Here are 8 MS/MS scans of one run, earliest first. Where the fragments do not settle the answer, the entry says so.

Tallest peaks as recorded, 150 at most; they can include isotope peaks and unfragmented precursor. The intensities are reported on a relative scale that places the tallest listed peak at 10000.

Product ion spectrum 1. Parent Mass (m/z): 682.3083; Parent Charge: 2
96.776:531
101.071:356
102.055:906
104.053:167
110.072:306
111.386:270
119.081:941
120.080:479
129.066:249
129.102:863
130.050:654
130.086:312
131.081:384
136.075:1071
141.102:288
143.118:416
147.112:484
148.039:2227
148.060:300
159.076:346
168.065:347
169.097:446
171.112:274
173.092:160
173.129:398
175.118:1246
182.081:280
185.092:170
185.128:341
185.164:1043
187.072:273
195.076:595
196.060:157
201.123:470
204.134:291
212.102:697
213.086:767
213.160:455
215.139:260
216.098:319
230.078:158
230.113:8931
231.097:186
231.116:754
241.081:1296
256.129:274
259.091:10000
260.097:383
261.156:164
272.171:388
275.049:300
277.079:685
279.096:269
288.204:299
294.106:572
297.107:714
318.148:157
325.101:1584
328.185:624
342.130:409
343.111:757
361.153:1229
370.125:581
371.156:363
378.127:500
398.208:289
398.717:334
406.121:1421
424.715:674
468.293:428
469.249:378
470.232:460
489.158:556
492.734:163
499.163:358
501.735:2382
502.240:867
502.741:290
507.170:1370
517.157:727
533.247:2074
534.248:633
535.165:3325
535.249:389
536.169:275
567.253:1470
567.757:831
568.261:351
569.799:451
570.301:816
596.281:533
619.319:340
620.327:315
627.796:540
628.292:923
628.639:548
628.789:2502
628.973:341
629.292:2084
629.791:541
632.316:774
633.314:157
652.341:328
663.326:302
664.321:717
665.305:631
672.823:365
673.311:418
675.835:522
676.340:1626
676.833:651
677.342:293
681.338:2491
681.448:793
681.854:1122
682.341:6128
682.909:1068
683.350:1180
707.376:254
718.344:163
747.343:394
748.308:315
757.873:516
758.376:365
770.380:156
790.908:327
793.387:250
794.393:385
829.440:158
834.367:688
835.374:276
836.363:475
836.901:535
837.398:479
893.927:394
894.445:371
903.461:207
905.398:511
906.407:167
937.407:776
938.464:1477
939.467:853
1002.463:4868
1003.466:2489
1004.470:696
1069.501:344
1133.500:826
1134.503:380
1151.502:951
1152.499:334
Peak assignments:
ion	m/z
y1	175.12
y5	533.25
y6	632.32
y7	747.34
y8	834.37
y10	1002.46
y10^2	501.74
y11	1133.50
y11^2	567.25
b2	230.11
b3	361.15
y5-CH4SO	469.25
y8-CH4SO	770.38
y10-CH4SO	938.46
y10-H2O^2	492.73
y11-CH4SO	1069.50
b2-H2O	212.10
b2-NH3	213.09
int. PAS	256.13
int. PASD	371.16
immonium Q	101.07
immonium M	104.05
b2 isotope	231.12
y10^2 isotope	502.24
y10^2 2nd isotope	502.74
y5 isotope	534.25
y5 2nd isotope	535.25
y11^2 isotope	567.76
y11^2 2nd isotope	568.26
y6 isotope	633.31
y8 isotope	835.37
y10-CH4SO isotope	939.47
y10 isotope	1003.47
y10 2nd isotope	1004.47
y11 isotope	1134.50
Peptide: TQMPASDVPGM(+15.99)GR as its M+1 isotope 60%; or TQMPASDVP(+15.99)GMGR as its M+1 isotope 40%
Same sequence; the site is what is uncertain.

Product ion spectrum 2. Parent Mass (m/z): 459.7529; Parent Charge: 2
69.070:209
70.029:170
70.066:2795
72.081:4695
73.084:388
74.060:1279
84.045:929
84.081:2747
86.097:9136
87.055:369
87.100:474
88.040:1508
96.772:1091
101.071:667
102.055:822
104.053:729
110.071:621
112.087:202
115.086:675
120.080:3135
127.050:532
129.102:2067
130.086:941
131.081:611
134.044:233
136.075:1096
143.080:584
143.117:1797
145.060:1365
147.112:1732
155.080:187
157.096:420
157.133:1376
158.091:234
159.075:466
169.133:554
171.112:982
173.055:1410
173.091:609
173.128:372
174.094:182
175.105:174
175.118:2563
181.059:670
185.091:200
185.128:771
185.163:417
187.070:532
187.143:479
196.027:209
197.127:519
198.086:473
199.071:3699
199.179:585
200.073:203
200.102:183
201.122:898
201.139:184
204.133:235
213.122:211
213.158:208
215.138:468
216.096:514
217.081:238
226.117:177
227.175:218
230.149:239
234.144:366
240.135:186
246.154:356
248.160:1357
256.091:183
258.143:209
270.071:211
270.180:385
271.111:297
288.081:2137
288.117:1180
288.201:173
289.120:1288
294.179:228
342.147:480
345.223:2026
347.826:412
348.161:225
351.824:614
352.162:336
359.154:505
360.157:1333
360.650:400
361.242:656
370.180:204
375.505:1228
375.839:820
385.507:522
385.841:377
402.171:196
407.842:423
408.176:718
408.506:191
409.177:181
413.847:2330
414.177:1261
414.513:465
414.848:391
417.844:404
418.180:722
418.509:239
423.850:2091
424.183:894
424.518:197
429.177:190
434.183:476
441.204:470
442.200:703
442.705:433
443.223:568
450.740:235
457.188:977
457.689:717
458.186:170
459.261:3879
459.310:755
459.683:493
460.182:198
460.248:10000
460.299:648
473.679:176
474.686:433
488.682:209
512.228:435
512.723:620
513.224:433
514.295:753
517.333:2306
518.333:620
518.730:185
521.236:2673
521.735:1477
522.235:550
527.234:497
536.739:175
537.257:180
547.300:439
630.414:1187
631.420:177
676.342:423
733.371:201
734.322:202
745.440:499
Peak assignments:
ion	m/z
y1	147.11
y2	248.16
y3	361.24
y5	517.33
y6	630.41
y7	745.44
b2	173.06
b3	288.08
y1-H2O	129.10
y1-NH3	130.09
y2-H2O	230.15
b3-H2O	270.07
a1	88.04
a2	145.06
int. LGV	270.18
immonium V	72.08
immonium T	74.06
immonium K-NH3	84.08
immonium L/I	86.10
immonium V isotope	73.08
immonium L/I isotope	87.10
y5 isotope	518.33
y6 isotope	631.42
Peptide: DGDLGVITK as its M+1 isotope 99%
Calculated monoisotopic mass: 916.4866 Da; Cleavages seen: 6 of 8

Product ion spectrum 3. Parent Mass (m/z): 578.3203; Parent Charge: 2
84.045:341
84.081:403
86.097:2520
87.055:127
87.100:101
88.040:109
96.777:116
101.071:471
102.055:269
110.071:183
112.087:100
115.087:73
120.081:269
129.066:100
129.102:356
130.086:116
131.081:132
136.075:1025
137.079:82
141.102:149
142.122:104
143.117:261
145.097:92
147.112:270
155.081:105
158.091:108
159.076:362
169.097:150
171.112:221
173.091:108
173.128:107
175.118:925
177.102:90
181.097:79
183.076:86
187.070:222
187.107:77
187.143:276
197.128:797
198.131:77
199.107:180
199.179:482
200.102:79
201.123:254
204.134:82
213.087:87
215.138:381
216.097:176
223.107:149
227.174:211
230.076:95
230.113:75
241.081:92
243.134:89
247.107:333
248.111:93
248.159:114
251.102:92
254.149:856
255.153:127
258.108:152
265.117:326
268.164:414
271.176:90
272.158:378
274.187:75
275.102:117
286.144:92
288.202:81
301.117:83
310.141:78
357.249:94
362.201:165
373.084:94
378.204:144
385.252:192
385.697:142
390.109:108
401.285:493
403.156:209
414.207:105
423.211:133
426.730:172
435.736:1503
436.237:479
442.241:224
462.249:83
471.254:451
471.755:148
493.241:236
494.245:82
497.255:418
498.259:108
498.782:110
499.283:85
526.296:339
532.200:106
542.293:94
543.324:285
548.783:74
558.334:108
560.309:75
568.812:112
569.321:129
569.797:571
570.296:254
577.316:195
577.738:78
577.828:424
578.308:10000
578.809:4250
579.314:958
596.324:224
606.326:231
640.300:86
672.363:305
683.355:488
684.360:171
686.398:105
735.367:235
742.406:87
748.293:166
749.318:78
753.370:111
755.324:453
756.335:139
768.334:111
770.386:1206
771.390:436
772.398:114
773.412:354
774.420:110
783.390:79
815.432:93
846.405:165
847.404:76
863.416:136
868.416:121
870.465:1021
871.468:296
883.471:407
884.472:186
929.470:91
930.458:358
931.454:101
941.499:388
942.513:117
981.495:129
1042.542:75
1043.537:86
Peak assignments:
ion	m/z
y1	175.12
y4	497.26
y5	596.32
y6	683.36
y7	770.39
y7^2	385.70
y8	883.47
y8^2	442.24
y9^2	498.78
y10^2	542.29
b2	159.08
b3	272.16
y1-NH3	158.09
y3-NH3	423.21
b3-H2O	254.15
a2	131.08
precursor-H2O^2	568.81
immonium Q-NH3	84.05
immonium L/I	86.10
immonium Q	101.07
immonium H	110.07
immonium R-NH3	112.09
immonium L/I isotope	87.10
b3-H2O isotope	255.15
y4 isotope	498.26
y9^2 isotope	499.28
y6 isotope	684.36
y7 isotope	771.39
y7 2nd isotope	772.40
y8 isotope	884.47
Peptide: ASLLSSVGQHR as its M+1 isotope 99%
Calculated monoisotopic mass: 1153.6204 Da; Cleavages seen: 8 of 10

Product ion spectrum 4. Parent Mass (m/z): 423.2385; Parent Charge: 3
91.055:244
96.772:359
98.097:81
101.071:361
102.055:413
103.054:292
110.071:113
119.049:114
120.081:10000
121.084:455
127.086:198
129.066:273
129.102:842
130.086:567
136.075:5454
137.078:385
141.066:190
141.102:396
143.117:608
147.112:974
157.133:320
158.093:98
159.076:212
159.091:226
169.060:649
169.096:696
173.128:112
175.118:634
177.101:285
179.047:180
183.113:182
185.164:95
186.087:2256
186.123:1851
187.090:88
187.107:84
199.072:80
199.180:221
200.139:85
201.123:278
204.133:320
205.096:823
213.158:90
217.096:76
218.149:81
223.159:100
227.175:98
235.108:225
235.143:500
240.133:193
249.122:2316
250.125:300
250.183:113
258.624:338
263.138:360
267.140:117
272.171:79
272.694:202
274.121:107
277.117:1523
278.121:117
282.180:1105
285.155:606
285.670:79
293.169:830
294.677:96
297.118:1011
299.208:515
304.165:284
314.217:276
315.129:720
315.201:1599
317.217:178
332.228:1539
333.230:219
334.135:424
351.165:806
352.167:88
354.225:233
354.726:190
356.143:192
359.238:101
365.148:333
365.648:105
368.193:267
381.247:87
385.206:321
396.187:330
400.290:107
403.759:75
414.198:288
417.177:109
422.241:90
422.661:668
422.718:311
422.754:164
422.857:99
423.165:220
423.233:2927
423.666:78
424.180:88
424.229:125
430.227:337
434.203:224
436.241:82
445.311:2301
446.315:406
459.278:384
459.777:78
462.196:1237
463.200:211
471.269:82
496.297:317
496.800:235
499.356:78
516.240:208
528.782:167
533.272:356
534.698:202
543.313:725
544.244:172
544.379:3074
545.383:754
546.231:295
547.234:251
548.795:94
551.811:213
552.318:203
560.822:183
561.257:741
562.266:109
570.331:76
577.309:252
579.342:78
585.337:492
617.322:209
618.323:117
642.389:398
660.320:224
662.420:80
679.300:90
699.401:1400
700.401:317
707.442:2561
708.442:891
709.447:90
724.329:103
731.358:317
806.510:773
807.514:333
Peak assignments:
ion	m/z
y1	147.11
y2	332.23
y3	445.31
y3^2	223.16
y4	544.38
y4^2	272.69
y5	707.44
y5^2	354.23
y6	806.51
y6^2	403.76
y8^2	496.30
y9^2	560.82
b2	277.12
b3	334.14
b4	462.20
b6	724.33
y1-H2O	129.10
y1-NH3	130.09
y2-H2O	314.22
y2-NH3	315.20
y7-NH3^2	459.28
y9-H2O^2	551.81
b5-NH3	544.24
a2	249.12
a4	434.20
int. GQ-CO	158.09
int. VL-CO	185.16
int. GQ	186.09
int. VL	213.16
int. VY-CO	235.14
int. VY	263.14
int. GQV	285.16
int. EGQ-H2O	297.12
int. LK(+57.02)	299.21
int. EGQ	315.13
int. EGQV	414.20
immonium Q	101.07
immonium E	102.06
immonium F	120.08
immonium Y	136.08
immonium F isotope	121.08
immonium Y isotope	137.08
int. GQ isotope	187.09
a2 isotope	250.13
b2 isotope	278.12
y2 isotope	333.23
y5^2 isotope	354.73
y3 isotope	446.32
y7-NH3^2 isotope	459.78
b4 isotope	463.20
y8^2 isotope	496.80
y4 isotope	545.38
y5 isotope	708.44
y5 2nd isotope	709.45
y6 isotope	807.51
Peptide: FEGQVYVLK(+57.02)K 75%

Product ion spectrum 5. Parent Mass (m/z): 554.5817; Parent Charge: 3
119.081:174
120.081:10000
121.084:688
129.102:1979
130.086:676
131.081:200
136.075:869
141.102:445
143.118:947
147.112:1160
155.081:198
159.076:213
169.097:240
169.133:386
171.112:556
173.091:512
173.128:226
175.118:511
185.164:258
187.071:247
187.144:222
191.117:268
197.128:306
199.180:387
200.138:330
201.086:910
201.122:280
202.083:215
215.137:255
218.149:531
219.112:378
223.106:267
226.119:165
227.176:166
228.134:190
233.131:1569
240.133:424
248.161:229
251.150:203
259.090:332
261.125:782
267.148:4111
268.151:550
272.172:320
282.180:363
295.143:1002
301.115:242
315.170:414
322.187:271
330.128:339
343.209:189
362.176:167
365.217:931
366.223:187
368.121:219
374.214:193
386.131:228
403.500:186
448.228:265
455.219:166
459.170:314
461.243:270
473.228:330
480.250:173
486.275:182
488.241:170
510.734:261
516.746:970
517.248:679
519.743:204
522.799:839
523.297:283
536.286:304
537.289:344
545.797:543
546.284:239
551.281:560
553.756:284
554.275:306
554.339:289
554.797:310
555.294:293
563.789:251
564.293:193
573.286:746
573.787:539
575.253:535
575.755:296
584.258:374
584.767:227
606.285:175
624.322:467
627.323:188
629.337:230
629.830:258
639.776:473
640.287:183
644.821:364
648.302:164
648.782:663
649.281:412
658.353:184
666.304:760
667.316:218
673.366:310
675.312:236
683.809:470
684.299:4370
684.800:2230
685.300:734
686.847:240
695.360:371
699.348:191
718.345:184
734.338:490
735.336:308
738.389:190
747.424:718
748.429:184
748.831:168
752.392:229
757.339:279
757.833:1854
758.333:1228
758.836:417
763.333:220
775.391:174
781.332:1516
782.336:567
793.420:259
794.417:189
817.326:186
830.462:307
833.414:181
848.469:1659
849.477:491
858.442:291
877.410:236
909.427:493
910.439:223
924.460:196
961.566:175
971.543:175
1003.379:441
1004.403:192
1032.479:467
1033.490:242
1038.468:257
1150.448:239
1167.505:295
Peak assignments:
ion	m/z
y1	147.11
y2	218.15
y3	365.22
y5	551.28
y6	666.30
y7	781.33
y8	909.43
y8^2	455.22
y9	1038.47
y9^2	519.74
y10	1167.51
y10^2	584.26
y11^2	648.78
y12^2	684.30
y13^2	757.83
b2	295.14
y1-H2O	129.10
y1-NH3	130.09
y2-H2O	200.14
y2-NH3	201.12
y6-H2O	648.30
y9-H2O^2	510.73
y10-H2O^2	575.25
y11-H2O^2	639.78
y13-H2O^2	748.83
a2	267.15
int. DA-CO	159.08
int. AE-CO	173.09
int. DA	187.07
int. FA-CO	191.12
int. AE	201.09
int. FA	219.11
int. EE	259.09
int. AEE	330.13
int. AEEE	459.17
immonium F	120.08
immonium F isotope	121.08
a2 isotope	268.15
y3 isotope	366.22
y10-H2O^2 isotope	575.76
y11^2 isotope	649.28
y12^2 isotope	684.80
y12^2 2nd isotope	685.30
y13^2 isotope	758.33
y13^2 2nd isotope	758.84
y7 isotope	782.34
Peptide: FFAEEEKN(+0.98)DADFAK 99%
Calculated monoisotopic mass: 1660.7257 Da; Cleavages seen: 12 of 13

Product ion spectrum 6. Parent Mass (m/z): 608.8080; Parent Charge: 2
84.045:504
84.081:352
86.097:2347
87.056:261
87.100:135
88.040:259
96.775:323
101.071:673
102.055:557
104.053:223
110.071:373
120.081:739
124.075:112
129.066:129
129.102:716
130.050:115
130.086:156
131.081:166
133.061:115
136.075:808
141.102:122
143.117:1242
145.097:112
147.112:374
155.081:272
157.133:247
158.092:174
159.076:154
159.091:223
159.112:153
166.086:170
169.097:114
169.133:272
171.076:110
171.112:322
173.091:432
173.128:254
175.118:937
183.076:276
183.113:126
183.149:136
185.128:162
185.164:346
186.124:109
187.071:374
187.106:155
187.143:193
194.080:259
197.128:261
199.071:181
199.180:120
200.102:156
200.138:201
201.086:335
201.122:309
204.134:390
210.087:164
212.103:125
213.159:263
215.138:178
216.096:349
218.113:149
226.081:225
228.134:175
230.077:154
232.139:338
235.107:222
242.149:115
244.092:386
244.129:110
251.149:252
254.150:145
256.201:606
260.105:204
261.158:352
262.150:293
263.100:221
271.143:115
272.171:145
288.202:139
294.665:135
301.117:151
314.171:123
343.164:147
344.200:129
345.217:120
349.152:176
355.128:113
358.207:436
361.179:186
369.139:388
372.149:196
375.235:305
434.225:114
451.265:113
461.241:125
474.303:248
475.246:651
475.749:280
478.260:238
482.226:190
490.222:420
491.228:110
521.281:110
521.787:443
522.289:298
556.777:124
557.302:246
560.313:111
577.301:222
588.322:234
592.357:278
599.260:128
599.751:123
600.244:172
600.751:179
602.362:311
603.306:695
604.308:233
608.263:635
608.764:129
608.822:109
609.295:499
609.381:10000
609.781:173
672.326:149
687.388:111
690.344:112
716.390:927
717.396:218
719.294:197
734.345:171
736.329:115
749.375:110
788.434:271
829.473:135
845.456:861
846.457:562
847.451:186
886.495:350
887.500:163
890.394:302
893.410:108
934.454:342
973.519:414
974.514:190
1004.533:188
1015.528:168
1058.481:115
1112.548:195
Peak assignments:
ion	m/z
y1	175.12
y2	232.14
y3	361.18
y4	490.22
y5	603.31
y6	716.39
y7	829.47
y8	886.50
y9	1015.53
b2	201.09
y1-NH3	158.09
b2-H2O	183.08
b4-H2O	369.14
b5-H2O	482.23
a1	102.06
a2	173.09
immonium E-H2O	84.05
immonium L/I	86.10
immonium L/I isotope	87.10
y4 isotope	491.23
y5 isotope	604.31
y6 isotope	717.40
y8 isotope	887.50
Peptide: EAEGLLLEEGR as its M+1 isotope 90%
Calculated monoisotopic mass: 1214.6143 Da; Cleavages seen: 9 of 10

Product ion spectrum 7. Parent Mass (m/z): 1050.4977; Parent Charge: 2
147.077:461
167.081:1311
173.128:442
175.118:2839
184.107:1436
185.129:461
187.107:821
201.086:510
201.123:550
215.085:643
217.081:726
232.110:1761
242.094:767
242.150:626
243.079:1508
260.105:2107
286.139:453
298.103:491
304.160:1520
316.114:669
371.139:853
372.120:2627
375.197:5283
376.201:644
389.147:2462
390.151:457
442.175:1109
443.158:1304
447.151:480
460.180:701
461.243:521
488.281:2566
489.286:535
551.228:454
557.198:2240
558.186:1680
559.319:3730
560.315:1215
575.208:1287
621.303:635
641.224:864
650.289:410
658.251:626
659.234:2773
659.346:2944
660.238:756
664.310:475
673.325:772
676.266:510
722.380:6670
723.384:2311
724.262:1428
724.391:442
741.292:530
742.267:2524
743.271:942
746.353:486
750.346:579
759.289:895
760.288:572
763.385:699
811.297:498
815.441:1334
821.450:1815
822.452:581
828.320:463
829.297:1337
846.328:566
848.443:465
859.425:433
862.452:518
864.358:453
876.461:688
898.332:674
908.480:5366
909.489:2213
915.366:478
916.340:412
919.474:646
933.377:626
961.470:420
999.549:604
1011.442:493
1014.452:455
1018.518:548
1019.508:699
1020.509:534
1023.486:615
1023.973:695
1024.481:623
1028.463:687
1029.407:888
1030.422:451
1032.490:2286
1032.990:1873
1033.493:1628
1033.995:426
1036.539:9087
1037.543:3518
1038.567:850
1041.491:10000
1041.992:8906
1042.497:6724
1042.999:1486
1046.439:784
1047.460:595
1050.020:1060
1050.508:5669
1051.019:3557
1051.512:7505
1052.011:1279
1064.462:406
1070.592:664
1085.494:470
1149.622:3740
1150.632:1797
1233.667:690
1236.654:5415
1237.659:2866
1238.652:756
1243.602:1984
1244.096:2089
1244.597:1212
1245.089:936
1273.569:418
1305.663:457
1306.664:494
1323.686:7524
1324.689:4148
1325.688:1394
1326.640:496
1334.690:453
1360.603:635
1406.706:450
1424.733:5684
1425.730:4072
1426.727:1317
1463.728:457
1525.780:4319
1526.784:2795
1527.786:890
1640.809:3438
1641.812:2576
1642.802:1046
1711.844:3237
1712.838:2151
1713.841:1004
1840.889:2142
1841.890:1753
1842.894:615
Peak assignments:
ion	m/z
y1	175.12
y2	304.16
y3	375.20
y4	488.28
y5	559.32
y6	722.38
y7	821.45
y8	908.48
y9	1036.54
y10	1149.62
y11	1236.65
y12	1323.69
y13	1424.73
y14	1525.78
y15	1640.81
y16	1711.84
y17	1840.89
b2	260.11
b3	389.15
b4	460.18
b5	575.21
b10	1064.46
y9-NH3	1019.51
y12-NH3	1306.66
b2-H2O	242.09
b2-NH3	243.08
b3-H2O	371.14
b3-NH3	372.12
b4-H2O	442.18
b4-NH3	443.16
b5-H2O	557.20
b5-NH3	558.19
b6-H2O	658.25
b6-NH3	659.23
b7-H2O	759.29
b8-H2O	846.33
b10-H2O	1046.44
b13-H2O	1360.60
a2	232.11
precursor-H2O^2	1041.49
int. SI-CO	173.13
int. AL	185.13
int. SV	187.11
int. EA	201.09
int. SI	201.12
int. DT	217.08
int. IQ	242.15
int. EAD-H2O	298.10
int. EAD	316.11
int. MEAD	447.15
y3 isotope	376.20
b3 isotope	390.15
y4 isotope	489.29
b6-NH3 isotope	660.24
y6 isotope	723.38
y6 2nd isotope	724.39
b7-H2O isotope	760.29
y7 isotope	822.45
y8 isotope	909.49
y9-NH3 isotope	1020.51
y9 isotope	1037.54
precursor-H2O^2 isotope	1041.99
precursor-H2O^2 2nd isotope	1042.50
precursor-H2O^2 3rd isotope	1043.00
y10 isotope	1150.63
y11 isotope	1237.66
y11 2nd isotope	1238.65
y12 isotope	1324.69
y12 2nd isotope	1325.69
y13 isotope	1425.73
y13 2nd isotope	1426.73
y14 isotope	1526.78
y14 2nd isotope	1527.79
y15 isotope	1641.81
y15 2nd isotope	1642.80
y16 isotope	1712.84
y16 2nd isotope	1713.84
y17 isotope	1841.89
y17 2nd isotope	1842.89
Peptide: QMEADTTSSIQSVYALAER 99%
Calculated monoisotopic mass: 2098.9841 Da; Cleavages seen: 17 of 18

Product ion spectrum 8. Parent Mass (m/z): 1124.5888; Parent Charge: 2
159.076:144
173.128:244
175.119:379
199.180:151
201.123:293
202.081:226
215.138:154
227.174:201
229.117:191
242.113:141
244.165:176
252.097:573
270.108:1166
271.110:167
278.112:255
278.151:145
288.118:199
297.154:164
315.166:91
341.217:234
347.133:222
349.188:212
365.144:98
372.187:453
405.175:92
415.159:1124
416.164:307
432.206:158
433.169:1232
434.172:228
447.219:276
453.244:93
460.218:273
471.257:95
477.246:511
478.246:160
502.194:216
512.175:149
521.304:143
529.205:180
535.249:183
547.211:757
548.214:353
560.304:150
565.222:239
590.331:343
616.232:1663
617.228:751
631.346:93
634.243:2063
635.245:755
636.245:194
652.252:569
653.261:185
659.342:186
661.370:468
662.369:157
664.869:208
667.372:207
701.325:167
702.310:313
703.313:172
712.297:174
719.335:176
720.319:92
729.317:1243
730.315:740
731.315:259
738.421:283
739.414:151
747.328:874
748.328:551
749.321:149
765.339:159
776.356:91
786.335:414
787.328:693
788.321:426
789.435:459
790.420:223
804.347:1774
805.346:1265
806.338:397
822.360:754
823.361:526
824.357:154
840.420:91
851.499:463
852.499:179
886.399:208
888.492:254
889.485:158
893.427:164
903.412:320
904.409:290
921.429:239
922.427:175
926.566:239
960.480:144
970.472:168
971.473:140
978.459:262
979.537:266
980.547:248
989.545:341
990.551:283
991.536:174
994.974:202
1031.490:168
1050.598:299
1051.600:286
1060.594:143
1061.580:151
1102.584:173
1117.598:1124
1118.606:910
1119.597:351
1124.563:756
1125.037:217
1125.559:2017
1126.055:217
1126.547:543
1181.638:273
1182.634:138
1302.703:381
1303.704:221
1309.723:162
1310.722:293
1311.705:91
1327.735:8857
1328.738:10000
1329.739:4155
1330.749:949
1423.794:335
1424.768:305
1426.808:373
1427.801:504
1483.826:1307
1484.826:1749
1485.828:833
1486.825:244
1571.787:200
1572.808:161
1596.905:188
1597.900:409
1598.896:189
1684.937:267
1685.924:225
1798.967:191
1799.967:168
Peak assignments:
ion	m/z
y2	278.15
y3	349.19
y4	477.25
y5	590.33
y6	661.37
y7	789.44
y8	888.49
y9	989.55
y11	1117.60
y13	1327.74
y14	1426.81
y15	1483.83
y16	1596.91
b2	288.12
b4	565.22
b5	652.25
b6	765.34
b7	822.36
b8	921.43
y4-NH3	460.22
y13-H2O	1309.72
y13-NH3	1310.72
b2-H2O	270.11
b3-H2O	433.17
b4-H2O	547.21
b5-H2O	634.24
b6-H2O	747.33
b7-H2O	804.35
b8-H2O	903.41
a1	159.08
a8	893.43
int. SL-CO	173.13
int. SL	201.12
int. NS	202.08
int. YN	278.11
int. NSL-H2O	297.15
int. NSL	315.17
int. YNS-H2O	347.13
int. YNS	365.14
int. NSLG	372.19
b2-H2O isotope	271.11
b3-H2O isotope	434.17
y4 isotope	478.25
b4-H2O isotope	548.21
b5-H2O isotope	635.25
b5-H2O 2nd isotope	636.25
b5 isotope	653.26
y6 isotope	662.37
b6-H2O isotope	748.33
b7-H2O isotope	805.35
b7 isotope	823.36
b7 2nd isotope	824.36
b8-H2O isotope	904.41
b8 isotope	922.43
y9 isotope	990.55
y11 isotope	1118.61
y13 isotope	1328.74
y13 2nd isotope	1329.74
y13 3rd isotope	1330.75
y14 isotope	1427.80
y15 isotope	1484.83
y15 2nd isotope	1485.83
y15 3rd isotope	1486.83
Peptide: (+57.02)-ETYNSLGVPIGATVQAIQAMK 60%; or E(+57.02)TYNSLGVPIGATVQAIQAMK 10%
Same sequence; the site is what is uncertain.

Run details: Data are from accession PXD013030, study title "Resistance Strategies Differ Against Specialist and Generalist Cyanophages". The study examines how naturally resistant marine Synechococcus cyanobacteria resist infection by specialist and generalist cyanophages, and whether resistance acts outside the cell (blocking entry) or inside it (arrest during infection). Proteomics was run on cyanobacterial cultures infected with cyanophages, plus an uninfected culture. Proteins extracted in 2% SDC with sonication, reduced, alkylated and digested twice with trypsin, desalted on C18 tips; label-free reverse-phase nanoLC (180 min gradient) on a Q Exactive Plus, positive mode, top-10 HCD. Enzymatic digestion was performed using trypsin. Acquired with HCD fragmentation.